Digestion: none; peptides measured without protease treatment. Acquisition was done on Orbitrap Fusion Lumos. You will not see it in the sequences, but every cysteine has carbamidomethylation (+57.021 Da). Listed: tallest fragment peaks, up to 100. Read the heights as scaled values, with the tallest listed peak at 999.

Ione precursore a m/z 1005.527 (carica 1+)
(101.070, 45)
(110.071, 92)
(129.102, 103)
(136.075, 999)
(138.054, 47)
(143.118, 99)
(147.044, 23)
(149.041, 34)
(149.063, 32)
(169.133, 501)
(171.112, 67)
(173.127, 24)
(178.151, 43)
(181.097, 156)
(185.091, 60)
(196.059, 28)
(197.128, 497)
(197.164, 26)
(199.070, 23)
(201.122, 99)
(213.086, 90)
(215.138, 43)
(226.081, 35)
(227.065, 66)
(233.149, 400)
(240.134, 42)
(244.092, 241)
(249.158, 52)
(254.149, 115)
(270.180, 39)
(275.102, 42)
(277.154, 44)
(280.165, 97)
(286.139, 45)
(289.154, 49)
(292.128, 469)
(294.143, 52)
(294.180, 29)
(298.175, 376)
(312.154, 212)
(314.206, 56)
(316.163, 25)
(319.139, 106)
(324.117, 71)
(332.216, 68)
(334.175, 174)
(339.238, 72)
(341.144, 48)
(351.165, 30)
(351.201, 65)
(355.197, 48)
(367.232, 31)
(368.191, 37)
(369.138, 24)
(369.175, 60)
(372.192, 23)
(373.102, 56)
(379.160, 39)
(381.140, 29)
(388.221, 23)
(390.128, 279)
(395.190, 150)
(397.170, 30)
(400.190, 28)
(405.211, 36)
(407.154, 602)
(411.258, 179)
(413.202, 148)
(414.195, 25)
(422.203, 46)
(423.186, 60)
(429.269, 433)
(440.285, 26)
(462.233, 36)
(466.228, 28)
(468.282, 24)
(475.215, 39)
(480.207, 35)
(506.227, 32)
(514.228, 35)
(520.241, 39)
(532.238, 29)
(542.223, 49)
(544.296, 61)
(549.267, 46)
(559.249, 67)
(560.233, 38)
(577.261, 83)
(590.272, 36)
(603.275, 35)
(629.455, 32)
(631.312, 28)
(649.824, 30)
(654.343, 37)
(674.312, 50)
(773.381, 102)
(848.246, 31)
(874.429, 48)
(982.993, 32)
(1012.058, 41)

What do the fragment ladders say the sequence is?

Since the precursor at m/z 1005.527 has charge 1+, its neutral mass is 1004.520 Da.

y series (read from the C-terminus; start 19.018, water plus a proton):
y2 233.149: +214.131 = a gap (could be L/I + T, in either order)
y3 332.216: +99.067 = V
y4 429.269: +97.053 = P
y5 544.296: +115.027 = D
From the final y ion to the full peptide (MH+): 461.23 = a gap (residues unknown)

Series: b; read from: N-terminus; start: a proton (1.007):
b2 171.112: +170.105 = a gap (could be A + V, or G + L/I, in either order)
b3 334.175: +163.063 = Y
b4 462.233: +128.058 = Q
b5 577.261: +115.028 = D
b6 674.312: +97.051 = P
b7 773.381: +99.069 = V
b8 874.429: +101.048 = T
Difference between MH+ less water and the last b ion: 113.09 = L/I

The steps fix (170.105 Da)YQDPVTL, where a mass stands for residues that they leave open. L stands for leucine or isoleucine, which have the same mass.

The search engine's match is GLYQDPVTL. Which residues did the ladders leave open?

Gap 170.105 -> GL (170.106)
The peptide's calculated mass is 1004.518 Da.

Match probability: 99%
Fragment matches: immonium Y at 136.075, int YQD at 407.154, y4 at 429.269, y2 at 233.149, int PVT at 298.175, int DPV at 312.154, y4-H2O at 411.258, b3 at 334.175, int DPVT at 413.202, b7 at 773.381, a2 at 143.118, int PVT-H2O at 280.165, b5 at 577.261, y3 at 332.216, b2 at 171.112, b5-H2O at 559.249, y5 at 544.296, y3-H2O at 314.206, b6 at 674.312, b8 at 874.429, int QDP at 341.144, a5 at 549.267, immonium Q at 101.070, y2-H2O at 215.138, int LYQD at 520.241, b5-NH3 at 560.233, y6-H2O at 654.343, int LYQ at 405.211, b4 at 462.233